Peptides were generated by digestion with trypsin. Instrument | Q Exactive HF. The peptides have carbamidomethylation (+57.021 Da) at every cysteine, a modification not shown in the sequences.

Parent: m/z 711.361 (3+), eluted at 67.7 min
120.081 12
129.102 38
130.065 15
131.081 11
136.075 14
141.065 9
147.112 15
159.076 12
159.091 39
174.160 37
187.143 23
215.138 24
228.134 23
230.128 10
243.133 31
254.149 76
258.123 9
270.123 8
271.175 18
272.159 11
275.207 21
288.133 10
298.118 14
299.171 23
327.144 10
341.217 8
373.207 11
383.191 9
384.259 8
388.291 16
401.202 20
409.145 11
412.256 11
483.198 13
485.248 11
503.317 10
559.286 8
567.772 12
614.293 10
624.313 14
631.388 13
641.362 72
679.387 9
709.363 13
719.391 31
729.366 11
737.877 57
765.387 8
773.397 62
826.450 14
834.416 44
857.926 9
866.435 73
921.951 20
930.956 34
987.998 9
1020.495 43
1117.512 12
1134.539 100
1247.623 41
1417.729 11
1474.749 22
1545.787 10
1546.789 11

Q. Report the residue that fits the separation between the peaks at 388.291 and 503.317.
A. Gap 115.026: aspartate (D), residue mass 115.027.

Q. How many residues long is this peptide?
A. A total of 19 residues.

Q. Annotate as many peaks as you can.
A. 147.112 (y1+ +K); 275.207 (y2+ +K); 388.291 (y3+ +I); 503.317 (y4+ +D); 719.391 (y6+ +SE); 834.416 (y7+ +D); 1020.495 (y8+ +W); 1134.539 (y9+ +N); 567.772 (y9++); 1247.623 (y10+ +I); 624.313 (y10++); 1417.729 (y12+ +GL); 709.363 (y12++); 1474.749 (y13+ +G); 737.877 (y13++); 1545.787 (y14+ +A); 773.397 (y14++); 866.435 (y15++ +W); 930.956 (y16++ +E); 159.076 (b2+ +GT); 272.159 (b3+ +I); 401.202 (b4+ +E); 129.102 (y1-H2O+); 1117.512 (y9-NH3+); 729.366 (y13-NH3++); 857.926 (y15-NH3++); 921.951 (y16-H2O++); 141.065 (b2-H2O+); 254.149 (b3-H2O+); 383.191 (b4-H2O+); 131.081 (a2+); 373.207 (a4+); 187.143 (int TI-CO); 215.138 (int TI); 228.134 (int IN); 230.128 (int WA-CO); 243.133 (int IE); 258.123 (int WA); 299.171 (int AGGL); 341.217 (int LIN); 159.091 (imm(W)); 1546.789 (y14+ M+1)

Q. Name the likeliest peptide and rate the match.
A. GTIEWAGGLINWDSEDIKK
Confidence in the match: near certain, 99%

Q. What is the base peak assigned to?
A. At m/z 1134.539 the ion is y9+, which denotes the last 9 residues (NWDSEDIKK), charge 1+.

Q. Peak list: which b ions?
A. b2, b3 and b4.

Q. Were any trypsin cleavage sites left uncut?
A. 1 missed: after K18.

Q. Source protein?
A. Crh-like protein UTR2 (UTR2, Q5AJC0), residues 269 to 287.